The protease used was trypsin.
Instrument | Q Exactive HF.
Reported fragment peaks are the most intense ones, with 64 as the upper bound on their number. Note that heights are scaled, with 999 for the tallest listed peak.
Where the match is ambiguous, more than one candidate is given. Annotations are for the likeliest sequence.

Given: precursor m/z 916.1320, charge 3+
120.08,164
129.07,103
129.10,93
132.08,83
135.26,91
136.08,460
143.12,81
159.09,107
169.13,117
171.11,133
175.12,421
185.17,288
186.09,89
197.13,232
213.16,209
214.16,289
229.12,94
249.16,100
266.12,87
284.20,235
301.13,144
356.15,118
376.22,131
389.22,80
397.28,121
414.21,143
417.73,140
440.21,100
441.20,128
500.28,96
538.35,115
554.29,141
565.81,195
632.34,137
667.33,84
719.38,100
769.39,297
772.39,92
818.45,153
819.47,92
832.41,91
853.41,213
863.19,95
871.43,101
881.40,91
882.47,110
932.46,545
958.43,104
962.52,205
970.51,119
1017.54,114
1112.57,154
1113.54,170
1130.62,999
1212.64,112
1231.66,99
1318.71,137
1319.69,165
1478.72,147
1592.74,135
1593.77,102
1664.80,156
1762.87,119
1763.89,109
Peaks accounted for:
m/z 120.08: F immonium
m/z 136.08: Y immonium
m/z 143.12: int(VA-CO)
m/z 159.09: W immonium
m/z 171.11: int(VA)
m/z 175.12: y1
m/z 185.17: int(IV-CO)
m/z 186.09: int(AN)
m/z 213.16: int(IV)
m/z 214.16: a2
m/z 229.12: int(DI)
m/z 284.20: int(IVA)
m/z 414.21: int(INW)
m/z 440.21: b4-H2O
m/z 441.20: b4-NH3
m/z 538.35: y4
m/z 554.29: b5-NH3
m/z 565.81: y9 2+
m/z 667.33: b6-H2O
m/z 832.41: y14 2+
m/z 853.41: b7-H2O
m/z 871.43: b7
m/z 962.52: y7
m/z 1130.62: y9
m/z 1231.66: y10
m/z 1318.71: y11
m/z 1478.72: y12
m/z 1592.74: y13
m/z 1762.87: y15
Assignment: QLTDINWIVANC(+57.02)STPANYFHILR
Chance of being right: 99%
Modifications: carbamidomethylation on C12
Theoretical neutral mass: 2745.3697 Da
Share of listed intensity explained: 55%
Bond coverage: 11 of 22
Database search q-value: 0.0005
Observed mass: 2745.374 Da